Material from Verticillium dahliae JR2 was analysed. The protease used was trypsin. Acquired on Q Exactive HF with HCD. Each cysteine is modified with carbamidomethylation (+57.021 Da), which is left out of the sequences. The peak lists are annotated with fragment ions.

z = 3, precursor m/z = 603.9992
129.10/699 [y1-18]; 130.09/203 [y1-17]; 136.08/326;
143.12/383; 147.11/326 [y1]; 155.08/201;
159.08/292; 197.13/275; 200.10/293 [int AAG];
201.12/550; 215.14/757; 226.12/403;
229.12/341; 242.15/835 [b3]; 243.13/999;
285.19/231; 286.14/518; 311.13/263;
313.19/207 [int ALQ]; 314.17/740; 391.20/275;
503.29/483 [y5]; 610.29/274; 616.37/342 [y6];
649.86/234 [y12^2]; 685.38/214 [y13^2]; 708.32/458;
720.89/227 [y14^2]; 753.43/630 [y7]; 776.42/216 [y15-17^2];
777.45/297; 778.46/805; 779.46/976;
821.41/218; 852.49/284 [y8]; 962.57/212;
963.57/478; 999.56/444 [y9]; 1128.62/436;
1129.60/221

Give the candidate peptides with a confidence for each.
GALQAAGIEFVHIGGLEK
Match confidence: 99%

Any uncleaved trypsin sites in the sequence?
None present.

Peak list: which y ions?
y1, y5, y6, y7, y8, y9, y12, y13 and y14.

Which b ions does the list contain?
b3.